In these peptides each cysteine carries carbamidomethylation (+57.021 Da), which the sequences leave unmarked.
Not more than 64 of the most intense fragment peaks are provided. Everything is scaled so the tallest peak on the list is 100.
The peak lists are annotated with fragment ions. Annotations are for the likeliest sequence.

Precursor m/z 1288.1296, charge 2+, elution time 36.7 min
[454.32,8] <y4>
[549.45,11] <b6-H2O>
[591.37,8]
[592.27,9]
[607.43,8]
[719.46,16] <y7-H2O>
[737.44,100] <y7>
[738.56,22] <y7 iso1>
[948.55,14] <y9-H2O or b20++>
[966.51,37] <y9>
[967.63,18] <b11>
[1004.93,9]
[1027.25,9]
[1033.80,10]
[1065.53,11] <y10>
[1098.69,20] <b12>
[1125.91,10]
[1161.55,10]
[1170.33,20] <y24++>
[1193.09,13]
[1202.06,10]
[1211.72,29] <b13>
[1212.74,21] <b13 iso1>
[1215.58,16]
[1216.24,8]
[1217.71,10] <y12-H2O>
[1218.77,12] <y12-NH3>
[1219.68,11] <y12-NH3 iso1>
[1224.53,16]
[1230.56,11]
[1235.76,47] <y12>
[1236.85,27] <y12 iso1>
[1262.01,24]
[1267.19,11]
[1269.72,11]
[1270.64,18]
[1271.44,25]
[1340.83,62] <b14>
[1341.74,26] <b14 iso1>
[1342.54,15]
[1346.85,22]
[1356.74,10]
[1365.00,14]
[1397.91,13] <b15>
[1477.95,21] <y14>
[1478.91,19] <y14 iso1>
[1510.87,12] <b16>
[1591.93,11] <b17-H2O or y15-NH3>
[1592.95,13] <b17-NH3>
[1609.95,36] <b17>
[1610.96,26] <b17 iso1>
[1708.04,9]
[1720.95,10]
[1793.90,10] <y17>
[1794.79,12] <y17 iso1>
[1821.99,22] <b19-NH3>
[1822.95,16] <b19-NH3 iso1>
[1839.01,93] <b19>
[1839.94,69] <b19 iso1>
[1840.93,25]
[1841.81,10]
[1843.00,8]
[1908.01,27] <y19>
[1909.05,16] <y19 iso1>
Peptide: HVASATTGGGQMLEGLVNDGPEVAHK 0.99
Modified residues: none
Formula: C108H175N33O38S
Error: -1.9 ppm
Intensity explained: 72%
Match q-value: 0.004
From protein: AB hydrolase-1 domain-containing protein (Tb07.15M23.630, Q57Y49)
Location: 9-34
Organism: Trypanosoma brucei
Precursor neutral mass: 2574.245 Da
Residues the ladder does not order: H1-V2, A3-T7, G10-Q11, N18-D19, G20-E22, V23-K26

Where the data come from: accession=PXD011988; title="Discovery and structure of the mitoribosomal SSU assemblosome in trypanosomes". Organism of origin: Trypanosoma brucei brucei TREU927. Reduction (TCEP), alkylation (iodoacetamide), Lys-C and trypsin digestion, Sep-Pak tC18 cleanup; LC-MS/MS on LTQ Orbitrap Elite, 120,000 resolution MS1, ion trap fragmentation. Sample conditions: strain: TREU927; material: affinity-purified mitoribosomal small subunit assembly intermediate. Proteins were proteolysed with trypsin. Data acquired on LTQ Orbitrap Elite. Fragment tolerance: 0.5 m/z.